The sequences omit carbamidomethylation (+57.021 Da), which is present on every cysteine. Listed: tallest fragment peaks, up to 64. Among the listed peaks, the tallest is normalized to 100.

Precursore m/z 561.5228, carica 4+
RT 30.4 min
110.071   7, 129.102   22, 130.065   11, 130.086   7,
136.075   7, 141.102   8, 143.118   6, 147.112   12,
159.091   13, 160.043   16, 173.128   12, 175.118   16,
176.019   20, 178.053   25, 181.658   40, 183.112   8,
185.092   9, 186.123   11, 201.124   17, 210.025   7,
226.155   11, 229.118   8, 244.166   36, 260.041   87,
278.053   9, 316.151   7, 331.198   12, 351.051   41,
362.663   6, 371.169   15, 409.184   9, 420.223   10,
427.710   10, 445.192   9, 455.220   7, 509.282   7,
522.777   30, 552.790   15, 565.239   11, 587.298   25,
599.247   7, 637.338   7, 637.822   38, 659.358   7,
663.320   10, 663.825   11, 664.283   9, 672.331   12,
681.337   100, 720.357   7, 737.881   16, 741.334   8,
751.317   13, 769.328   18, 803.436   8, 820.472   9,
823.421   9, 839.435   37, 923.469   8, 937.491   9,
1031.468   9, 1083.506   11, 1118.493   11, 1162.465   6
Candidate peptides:
#1 SPSHSSWLSTEGGRDSIQSPK 99%
Mass error: +0.3 ppm; Share of listed intensity explained: 41%; Taxon: Mus musculus; Measured neutral mass: 2242.062 Da; Stretches of unproven order: S1-P2, S3-H4, S5-W7, G12-Q18
Peak assignments: H immonium (110.071), y1-18 (129.102), y1-17 (130.086), y1 (147.112), W immonium (159.091), b2 (185.092), y2-18 (226.155), y2 (244.166), internal DSI (316.151), y3 (331.198), b4 (409.184), y10(2+) (522.777), b6-18 (565.239), y11(2+) (587.298), y12(2+) (637.822), y13-18(2+) (672.331), y13(2+) (681.337), y14(2+) (737.881), a7 (741.334), b7-18 (751.317), b7 (769.328)

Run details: The sample is from Mus musculus. Experimental condition: material: keratinocytes; genotype: Cre-inducible TurboID-MAP3K1 transgenic. Proteins were subjected to digestion with trypsin. MS/MS on Orbitrap Eclipse, fragmentation by HCD.